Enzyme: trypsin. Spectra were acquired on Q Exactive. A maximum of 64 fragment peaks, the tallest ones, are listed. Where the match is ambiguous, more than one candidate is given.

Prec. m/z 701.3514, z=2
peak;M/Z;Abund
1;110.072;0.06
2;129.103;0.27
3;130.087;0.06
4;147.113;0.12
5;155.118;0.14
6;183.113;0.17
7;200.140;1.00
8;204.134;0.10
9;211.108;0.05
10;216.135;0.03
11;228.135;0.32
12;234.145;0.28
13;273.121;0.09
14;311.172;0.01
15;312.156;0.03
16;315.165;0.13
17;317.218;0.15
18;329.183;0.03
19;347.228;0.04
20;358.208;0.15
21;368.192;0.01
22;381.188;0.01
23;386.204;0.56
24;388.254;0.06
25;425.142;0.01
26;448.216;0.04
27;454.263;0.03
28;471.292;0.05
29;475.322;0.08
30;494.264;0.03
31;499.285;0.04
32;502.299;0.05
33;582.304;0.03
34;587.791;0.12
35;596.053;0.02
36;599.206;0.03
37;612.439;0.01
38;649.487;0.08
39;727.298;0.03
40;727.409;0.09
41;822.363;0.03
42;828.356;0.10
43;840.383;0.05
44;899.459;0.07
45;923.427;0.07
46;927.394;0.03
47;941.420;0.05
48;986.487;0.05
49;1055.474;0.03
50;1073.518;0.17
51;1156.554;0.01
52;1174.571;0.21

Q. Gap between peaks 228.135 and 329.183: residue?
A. The distance between the peaks is 101.048, which fits the residue mass of threonine (T), 101.048.

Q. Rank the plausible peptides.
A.
* NLTSSGDHDKISK [very strong]

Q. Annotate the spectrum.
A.
- 147.113: y1
- 234.145: y2
- 347.228: y3
- 475.322: y4
- 727.409: y6
- 899.459: y8
- 986.487: y9
- 1073.518: y10
- 1174.571: y11
- 587.791: y11 2+
- 228.135: b2
- 329.183: b3
- 1055.474: b10
- 129.103: y1-H2O
- 130.087: y1-NH3
- 216.135: y2-H2O
- 1156.554: y11-H2O
- 211.108: b2-NH3
- 311.172: b3-H2O
- 312.156: b3-NH3
- 200.140: a2
- 381.188: int HDK
- 425.142: int GDHD
- 110.072: immonium H